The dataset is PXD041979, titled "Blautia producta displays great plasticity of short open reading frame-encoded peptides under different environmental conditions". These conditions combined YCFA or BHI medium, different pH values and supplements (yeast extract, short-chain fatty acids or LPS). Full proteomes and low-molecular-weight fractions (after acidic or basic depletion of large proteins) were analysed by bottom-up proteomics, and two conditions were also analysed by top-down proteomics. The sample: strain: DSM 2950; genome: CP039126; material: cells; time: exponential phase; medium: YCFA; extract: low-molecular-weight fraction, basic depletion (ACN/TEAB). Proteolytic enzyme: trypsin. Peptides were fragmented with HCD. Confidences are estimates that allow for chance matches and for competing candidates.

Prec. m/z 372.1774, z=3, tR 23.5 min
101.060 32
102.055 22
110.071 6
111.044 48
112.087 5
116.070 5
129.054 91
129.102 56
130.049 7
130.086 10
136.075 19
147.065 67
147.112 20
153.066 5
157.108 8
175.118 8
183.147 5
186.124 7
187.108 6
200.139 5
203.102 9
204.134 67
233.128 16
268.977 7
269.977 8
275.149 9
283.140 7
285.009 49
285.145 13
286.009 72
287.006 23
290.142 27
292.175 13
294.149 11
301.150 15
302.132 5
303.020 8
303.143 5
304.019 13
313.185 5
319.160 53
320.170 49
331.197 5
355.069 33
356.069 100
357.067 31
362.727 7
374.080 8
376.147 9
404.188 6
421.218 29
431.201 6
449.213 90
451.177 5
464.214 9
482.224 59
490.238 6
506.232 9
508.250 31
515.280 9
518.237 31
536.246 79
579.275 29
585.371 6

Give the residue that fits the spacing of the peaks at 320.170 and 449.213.
Here the gap is 129.043, a match for glutamate (E) with its residue mass of 129.043.

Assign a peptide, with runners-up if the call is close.
RYESPYN(deam)GK
Estimated confidence: almost certain, 99%

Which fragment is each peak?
{"E immonium": 102.055, "R-17 immonium": 112.087, "y1-18": 129.102, "y1-17": 130.086, "Y immonium": 136.075, "y1": 147.112, "y2-18": 186.124, "y2-17": 187.108, "y2": 204.134, "y5(2+)": 290.142, "a2": 292.175, "y3-18": 301.150, "y3-17": 302.132, "b2-17": 303.143, "y3": 319.160, "b2": 320.170, "internal PYN(deam)": 376.147, "a3": 421.218, "b3-18": 431.201, "b3": 449.213, "y4-18": 464.214, "y4": 482.224, "a4": 508.250, "b4-18": 518.237, "b4": 536.246, "y5": 579.275}

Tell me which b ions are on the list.
b2, b3 and b4.

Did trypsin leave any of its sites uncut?
After R1; 1 in total.

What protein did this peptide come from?
3-hydroxyacyl-CoA dehydrogenase (E5259_28590, A0A7G5N2W1), residues 3 to 11.

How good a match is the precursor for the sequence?
m/z (calc) = 372.1770; error = +1.1 ppm.